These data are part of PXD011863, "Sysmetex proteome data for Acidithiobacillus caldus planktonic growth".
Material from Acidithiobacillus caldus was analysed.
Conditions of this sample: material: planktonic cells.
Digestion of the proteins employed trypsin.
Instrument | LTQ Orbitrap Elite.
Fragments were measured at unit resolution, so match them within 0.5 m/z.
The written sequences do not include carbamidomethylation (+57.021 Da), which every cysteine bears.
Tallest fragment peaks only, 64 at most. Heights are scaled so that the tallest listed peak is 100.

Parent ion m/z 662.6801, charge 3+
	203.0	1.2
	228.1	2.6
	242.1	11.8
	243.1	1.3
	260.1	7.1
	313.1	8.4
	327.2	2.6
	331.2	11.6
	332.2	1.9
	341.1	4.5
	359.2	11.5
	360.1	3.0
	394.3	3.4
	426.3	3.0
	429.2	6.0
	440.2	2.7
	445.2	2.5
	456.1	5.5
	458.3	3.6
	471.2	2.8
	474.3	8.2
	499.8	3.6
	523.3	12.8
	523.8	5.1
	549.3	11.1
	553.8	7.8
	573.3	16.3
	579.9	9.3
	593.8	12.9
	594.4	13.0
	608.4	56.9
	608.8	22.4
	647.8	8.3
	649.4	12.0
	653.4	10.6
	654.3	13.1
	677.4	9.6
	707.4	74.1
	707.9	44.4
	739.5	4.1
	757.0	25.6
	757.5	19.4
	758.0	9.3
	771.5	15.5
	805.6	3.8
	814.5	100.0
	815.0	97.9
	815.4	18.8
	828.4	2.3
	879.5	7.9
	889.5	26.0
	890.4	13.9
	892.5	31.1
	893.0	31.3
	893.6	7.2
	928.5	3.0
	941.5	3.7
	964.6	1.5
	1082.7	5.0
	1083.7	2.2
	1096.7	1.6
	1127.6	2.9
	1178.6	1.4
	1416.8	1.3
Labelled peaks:
677.4,y6
889.5,y8
445.2,y8^2+
523.3,y9^2+
579.9,y10^2+
608.4,y11^2+
707.4,y13^2+
757.0,y14^2+
814.5,y15^2+
892.5,y17^2+
260.1,b3
359.2,b4
474.3,b5
573.3,b6
771.5,b8
828.4,b9
941.5,b10
471.2,b10^2+
549.3,b11^2+
805.6,y15-H2O^2+
242.1,b3-H2O
341.1,b4-H2O
456.1,b5-H2O
654.3,b7-H2O
331.2,a4
360.1,b4 isotope
890.4,y8 isotope
Best candidate: DSGVDVVVGLRPDSASREK, probability 0.99
Formula: C82H140N26O31
Theoretical neutral mass: 1985.0178 Da
Mass error: +0.3 ppm
Explained intensity: 56%
Backbone bonds with an ion: 10 of 18
Protein: Ketol-acid reductoisomerase (NADP(+)) (ilvC, A0A1E7YUT8)
Species: Acidithiobacillus caldus
Neutral mass: 1985.018 Da
Order not shown by the fragments: D1-S2, P12-D13, S14-K19